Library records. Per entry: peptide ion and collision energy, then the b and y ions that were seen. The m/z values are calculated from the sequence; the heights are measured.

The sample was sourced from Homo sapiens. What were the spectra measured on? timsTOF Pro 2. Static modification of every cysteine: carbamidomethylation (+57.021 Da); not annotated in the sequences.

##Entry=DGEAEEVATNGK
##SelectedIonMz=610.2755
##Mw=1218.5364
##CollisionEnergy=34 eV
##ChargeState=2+
mz=302.098 abundance=88 ann=b3
mz=419.225 abundance=91 ann=y4
mz=490.262 abundance=48 ann=y5
mz=589.330 abundance=61 ann=y6
mz=631.221 abundance=65 ann=b6
mz=718.373 abundance=65 ann=y7
mz=847.416 abundance=46 ann=y8
mz=902.374 abundance=100 ann=b9
mz=918.453 abundance=26 ann=y9

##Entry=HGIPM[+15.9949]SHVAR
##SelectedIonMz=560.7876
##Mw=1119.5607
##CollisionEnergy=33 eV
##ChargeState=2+
mz=195.088 abundance=97 ann=b2
mz=482.283 abundance=100 ann=y4
mz=639.292 abundance=49 ann=b6
mz=716.351 abundance=64 ann=y6
mz=813.404 abundance=50 ann=y7
mz=875.419 abundance=76 ann=b8
mz=926.488 abundance=37 ann=y8
mz=946.456 abundance=42 ann=b9
mz=983.509 abundance=25 ann=y9

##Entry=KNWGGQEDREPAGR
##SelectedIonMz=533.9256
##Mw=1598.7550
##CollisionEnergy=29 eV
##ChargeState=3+
mz=400.230 abundance=29 ann=y4
mz=429.224 abundance=46 ann=b3
mz=465.225 abundance=67 ann=y8 2+
mz=529.255 abundance=75 ann=y9 2+
mz=529.273 abundance=58 ann=y5
mz=536.252 abundance=100 ann=b9 2+
mz=586.276 abundance=50 ann=y11 2+
mz=600.773 abundance=46 ann=b10 2+
mz=679.316 abundance=67 ann=y12 2+
mz=736.337 abundance=87 ann=y13 2+
mz=800.401 abundance=18 ann=y7

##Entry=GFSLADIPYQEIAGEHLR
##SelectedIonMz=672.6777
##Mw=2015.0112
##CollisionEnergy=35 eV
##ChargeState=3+
mz=554.305 abundance=99 ann=y4
mz=611.326 abundance=97 ann=y5
mz=682.363 abundance=60 ann=y6
mz=806.410 abundance=96 ann=y14 2+
mz=906.468 abundance=100 ann=y16 2+
mz=924.490 abundance=71 ann=y8
mz=1052.548 abundance=96 ann=y9
mz=1312.664 abundance=53 ann=y11

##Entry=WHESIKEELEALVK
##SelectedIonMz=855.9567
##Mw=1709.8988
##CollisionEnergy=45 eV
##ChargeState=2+
mz=246.181 abundance=17 ann=y2
mz=324.146 abundance=76 ann=b2
mz=430.302 abundance=59 ann=y4
mz=453.188 abundance=39 ann=b3
mz=540.220 abundance=24 ann=b4
mz=559.345 abundance=34 ann=y5
mz=653.304 abundance=100 ann=b5
mz=672.429 abundance=11 ann=y6
mz=781.399 abundance=44 ann=b6
mz=801.472 abundance=31 ann=y7
mz=930.514 abundance=23 ann=y8
mz=1039.484 abundance=23 ann=b8
mz=1058.609 abundance=58 ann=y9
mz=1152.568 abundance=10 ann=b9
mz=1171.693 abundance=25 ann=y10
mz=1258.725 abundance=26 ann=y11
mz=1281.611 abundance=46 ann=b10
mz=1352.648 abundance=5 ann=b11
mz=1387.768 abundance=30 ann=y12

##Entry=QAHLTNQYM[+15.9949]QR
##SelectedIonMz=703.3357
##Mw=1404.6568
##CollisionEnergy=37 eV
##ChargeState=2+
mz=337.162 abundance=98 ann=b3
mz=450.246 abundance=90 ann=b4
mz=551.294 abundance=57 ann=b5
mz=613.276 abundance=34 ann=y4
mz=741.335 abundance=52 ann=y5
mz=793.395 abundance=45 ann=b7
mz=855.378 abundance=54 ann=y6
mz=956.425 abundance=91 ann=y7
mz=956.458 abundance=100 ann=b8
mz=1069.510 abundance=69 ann=y8
mz=1231.552 abundance=15 ann=b10

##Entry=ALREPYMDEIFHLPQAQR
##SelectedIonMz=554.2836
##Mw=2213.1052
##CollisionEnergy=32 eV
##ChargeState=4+
mz=303.178 abundance=60 ann=y2
mz=341.230 abundance=84 ann=b3
mz=374.215 abundance=26 ann=y3
mz=425.238 abundance=97 ann=y7 2+
mz=470.272 abundance=65 ann=b4
mz=498.772 abundance=55 ann=y8 2+
mz=502.273 abundance=50 ann=y4
mz=555.314 abundance=37 ann=y9 2+
mz=567.325 abundance=38 ann=b5
mz=599.326 abundance=100 ann=y5
mz=619.836 abundance=51 ann=y10 2+
mz=677.349 abundance=67 ann=y11 2+
mz=683.329 abundance=47 ann=b11 2+
mz=712.410 abundance=48 ann=y6
mz=730.388 abundance=67 ann=b6
mz=742.869 abundance=78 ann=y12 2+
mz=824.401 abundance=53 ann=y13 2+
mz=849.469 abundance=50 ann=y7
mz=861.429 abundance=22 ann=b7
mz=976.456 abundance=28 ann=b8
mz=996.537 abundance=19 ann=y8
mz=1109.621 abundance=36 ann=y9
mz=1218.582 abundance=30 ann=b10

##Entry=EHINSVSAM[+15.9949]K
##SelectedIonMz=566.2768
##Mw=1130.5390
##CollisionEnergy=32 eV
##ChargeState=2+
mz=267.109 abundance=97 ann=b2
mz=365.185 abundance=45 ann=y3
mz=380.193 abundance=43 ann=b3
mz=452.217 abundance=73 ann=y4
mz=551.286 abundance=72 ann=y5
mz=581.268 abundance=42 ann=b5
mz=638.318 abundance=83 ann=y6
mz=680.336 abundance=23 ann=b6
mz=752.361 abundance=34 ann=y7
mz=838.405 abundance=29 ann=b8
mz=865.445 abundance=100 ann=y8

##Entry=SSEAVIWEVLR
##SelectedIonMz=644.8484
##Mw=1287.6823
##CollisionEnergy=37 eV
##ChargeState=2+
mz=288.203 abundance=23 ann=y2
mz=304.114 abundance=28 ann=b3
mz=375.151 abundance=40 ann=b4
mz=387.271 abundance=35 ann=y3
mz=474.219 abundance=25 ann=b5
mz=516.314 abundance=31 ann=y4
mz=587.304 abundance=13 ann=b6
mz=702.393 abundance=62 ann=y5
mz=773.383 abundance=20 ann=b7
mz=815.477 abundance=100 ann=y6
mz=914.546 abundance=48 ann=y7
mz=985.583 abundance=35 ann=y8
mz=1114.578 abundance=21 ann=b10
mz=1114.625 abundance=23 ann=y9
mz=1201.658 abundance=53 ann=y10

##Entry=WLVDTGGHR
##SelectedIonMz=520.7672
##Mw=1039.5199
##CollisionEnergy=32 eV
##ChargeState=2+
mz=426.221 abundance=68 ann=y4
mz=514.266 abundance=31 ann=b4
mz=527.268 abundance=5 ann=y5
mz=642.295 abundance=26 ann=y6
mz=741.364 abundance=100 ann=y7
mz=854.448 abundance=31 ann=y8

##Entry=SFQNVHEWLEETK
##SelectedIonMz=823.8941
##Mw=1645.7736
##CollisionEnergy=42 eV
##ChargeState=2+
mz=248.160 abundance=69 ann=y2
mz=506.246 abundance=90 ann=y4
mz=576.278 abundance=100 ann=b5
mz=619.330 abundance=100 ann=y5
mz=713.337 abundance=62 ann=b6
mz=842.379 abundance=75 ann=b7
mz=934.452 abundance=82 ann=y7
mz=1028.458 abundance=61 ann=b8
mz=1071.510 abundance=38 ann=y8
mz=1141.542 abundance=61 ann=b9
mz=1270.585 abundance=86 ann=b10
mz=1284.622 abundance=64 ann=y10
mz=1500.675 abundance=51 ann=b12